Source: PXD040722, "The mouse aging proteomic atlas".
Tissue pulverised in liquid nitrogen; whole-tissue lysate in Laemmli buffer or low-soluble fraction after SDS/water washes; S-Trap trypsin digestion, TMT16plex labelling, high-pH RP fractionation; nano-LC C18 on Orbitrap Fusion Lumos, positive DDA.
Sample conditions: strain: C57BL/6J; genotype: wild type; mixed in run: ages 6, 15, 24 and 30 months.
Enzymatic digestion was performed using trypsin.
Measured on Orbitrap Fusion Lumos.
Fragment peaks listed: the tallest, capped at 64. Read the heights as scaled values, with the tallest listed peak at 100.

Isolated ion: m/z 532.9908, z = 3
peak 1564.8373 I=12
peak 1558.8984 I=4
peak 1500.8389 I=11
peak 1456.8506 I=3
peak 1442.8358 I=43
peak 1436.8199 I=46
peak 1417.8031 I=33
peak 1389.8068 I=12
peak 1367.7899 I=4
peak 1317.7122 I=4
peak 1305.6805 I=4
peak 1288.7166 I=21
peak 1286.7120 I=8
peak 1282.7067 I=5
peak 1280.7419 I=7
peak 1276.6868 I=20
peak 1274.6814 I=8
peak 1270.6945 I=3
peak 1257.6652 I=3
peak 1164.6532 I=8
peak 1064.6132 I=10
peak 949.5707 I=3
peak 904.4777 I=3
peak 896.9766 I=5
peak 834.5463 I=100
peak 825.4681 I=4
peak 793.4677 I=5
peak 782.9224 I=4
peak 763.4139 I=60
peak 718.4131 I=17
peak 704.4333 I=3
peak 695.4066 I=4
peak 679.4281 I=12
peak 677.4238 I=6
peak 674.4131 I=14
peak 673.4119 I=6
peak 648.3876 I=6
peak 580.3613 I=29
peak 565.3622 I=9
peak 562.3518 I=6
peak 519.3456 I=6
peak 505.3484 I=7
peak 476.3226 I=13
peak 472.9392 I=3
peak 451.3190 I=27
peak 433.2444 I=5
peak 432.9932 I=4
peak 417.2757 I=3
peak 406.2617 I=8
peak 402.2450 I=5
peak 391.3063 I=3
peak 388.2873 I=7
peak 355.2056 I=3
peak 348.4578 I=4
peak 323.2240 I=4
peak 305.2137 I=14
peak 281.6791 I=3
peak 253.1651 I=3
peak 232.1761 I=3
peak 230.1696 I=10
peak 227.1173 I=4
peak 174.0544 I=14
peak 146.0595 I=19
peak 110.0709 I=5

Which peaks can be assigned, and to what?
y1 +K[TMTpro] 451.3190 | y2 +N 565.3622 | y4 +LR 834.5463 | y5 +D 949.5707 | b1 +[TMTpro]-T 406.2617 | b2 +I 519.3456 | b3 +E 648.3876 | b4 +D 763.4139 | y3-NH3 704.4333 | cleaved tag 305.2137

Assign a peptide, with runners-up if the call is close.
[TMTpro]-TIEDLRNK[TMTpro], high

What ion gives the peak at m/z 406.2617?
Ion: b1. m/z: 406.2617. Corresponds to the first residue (T), charge 1+.

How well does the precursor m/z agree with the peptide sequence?
The error is +0.9 ppm, given a calculated m/z of 532.9903.